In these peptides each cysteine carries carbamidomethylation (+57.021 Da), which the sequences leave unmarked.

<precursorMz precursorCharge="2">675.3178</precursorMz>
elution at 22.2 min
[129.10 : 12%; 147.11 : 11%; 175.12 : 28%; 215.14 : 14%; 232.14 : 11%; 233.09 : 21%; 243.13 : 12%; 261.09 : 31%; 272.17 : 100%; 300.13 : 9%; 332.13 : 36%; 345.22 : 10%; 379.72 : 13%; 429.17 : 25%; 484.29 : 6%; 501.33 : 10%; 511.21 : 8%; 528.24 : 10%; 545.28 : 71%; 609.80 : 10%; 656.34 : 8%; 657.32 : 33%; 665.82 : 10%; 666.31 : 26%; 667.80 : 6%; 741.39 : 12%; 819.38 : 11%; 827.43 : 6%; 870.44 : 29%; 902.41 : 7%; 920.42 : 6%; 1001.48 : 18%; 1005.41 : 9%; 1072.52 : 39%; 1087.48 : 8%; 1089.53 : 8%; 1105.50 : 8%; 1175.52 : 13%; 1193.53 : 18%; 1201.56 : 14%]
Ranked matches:
1) MEAMEQERIGR (high, 99%)
Chemical formula: C53H92N18O19S2
Mass error: -1.3 ppm
Share of listed intensity explained: 55%
Bond coverage: 8 of 10
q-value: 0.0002
From protein: Rabphilin-3A (Rph3a, P47708)
Location: 64-74
Precursor neutral mass: 1348.621 Da
Order not fixed by the main ion series: M4-E5, Q6-E7
Fragment assignments: 175.12 = y1, 232.14 = y2, 233.09 = a2, 261.09 = b2, 332.13 = b3, 345.22 = y3, 379.72 = y6++, 484.29 = y4-NH3, 501.33 = y4, 545.28 = y9++, 609.80 = y10++, 666.31 = precursor-H2O++, 741.39 = y6-NH3, 870.44 = y7-NH3, 1001.48 = y8-NH3, 1005.41 = b8, 1072.52 = y9-NH3, 1175.52 = b10, 1201.56 = y10-NH3

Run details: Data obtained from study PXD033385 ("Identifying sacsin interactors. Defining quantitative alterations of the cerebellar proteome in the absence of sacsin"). Species in the dataset: Homo sapiens and Mus musculus. Sample conditions: strain: C57BL/6; material: cerebellum; genotype: wild type; extract: whole tissue lysate (8 M urea); method: Orbitrap Exploris 480. The protease used was trypsin. The technique used to fragment the peptides was HCD.